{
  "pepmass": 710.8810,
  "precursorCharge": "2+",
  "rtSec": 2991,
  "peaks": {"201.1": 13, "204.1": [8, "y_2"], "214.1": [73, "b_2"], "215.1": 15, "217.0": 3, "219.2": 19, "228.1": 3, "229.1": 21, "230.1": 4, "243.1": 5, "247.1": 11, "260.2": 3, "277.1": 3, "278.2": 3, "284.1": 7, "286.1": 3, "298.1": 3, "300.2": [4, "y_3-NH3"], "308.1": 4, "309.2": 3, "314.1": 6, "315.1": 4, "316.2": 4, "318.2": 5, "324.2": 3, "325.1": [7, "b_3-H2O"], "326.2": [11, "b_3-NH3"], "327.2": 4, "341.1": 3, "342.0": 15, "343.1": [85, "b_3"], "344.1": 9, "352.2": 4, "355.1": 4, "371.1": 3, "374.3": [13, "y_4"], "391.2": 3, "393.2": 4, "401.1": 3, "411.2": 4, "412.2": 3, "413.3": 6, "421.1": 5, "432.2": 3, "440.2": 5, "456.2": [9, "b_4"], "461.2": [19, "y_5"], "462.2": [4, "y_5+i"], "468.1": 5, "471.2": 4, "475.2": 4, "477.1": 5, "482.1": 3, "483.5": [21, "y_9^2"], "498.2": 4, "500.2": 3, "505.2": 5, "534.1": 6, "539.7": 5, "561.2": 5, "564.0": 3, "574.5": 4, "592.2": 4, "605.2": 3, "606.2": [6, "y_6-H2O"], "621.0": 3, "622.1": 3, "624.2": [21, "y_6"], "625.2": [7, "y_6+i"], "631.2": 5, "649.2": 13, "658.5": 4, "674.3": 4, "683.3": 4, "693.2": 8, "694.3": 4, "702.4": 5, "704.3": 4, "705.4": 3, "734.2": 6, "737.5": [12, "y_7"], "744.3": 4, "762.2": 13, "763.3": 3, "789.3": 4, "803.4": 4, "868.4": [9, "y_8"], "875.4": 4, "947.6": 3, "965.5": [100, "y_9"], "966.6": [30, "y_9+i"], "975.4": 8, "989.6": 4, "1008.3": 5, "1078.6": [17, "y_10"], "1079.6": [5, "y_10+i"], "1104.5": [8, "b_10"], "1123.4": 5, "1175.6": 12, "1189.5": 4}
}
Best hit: NVELPMIYSGIGK [0.99]
PTMs: none
Chemical formula: C64H105N15O19S
Monoisotopic mass: 1419.7432 Da
Error: +3.0 ppm
Explained intensity: 52%
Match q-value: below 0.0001
Protein match: Uncharacterized ABC transporter ATP-binding protein YknY (yknY, O31711)
Location: 103-115

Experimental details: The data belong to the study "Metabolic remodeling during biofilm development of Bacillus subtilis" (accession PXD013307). Taxonomy: Bacillus subtilis subsp. subtilis NCIB 3610 = ATCC 6051 = DSM 10. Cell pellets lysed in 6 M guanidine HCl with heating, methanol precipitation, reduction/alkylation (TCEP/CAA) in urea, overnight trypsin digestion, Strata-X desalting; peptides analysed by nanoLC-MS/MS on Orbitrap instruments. Sample conditions: strain: NCIB 3610; material: pellicle biofilm cells; time: 28 h. Protease used: trypsin. The data were collected using HCD fragmentation. Expect fragment mass errors of up to 0.5 m/z.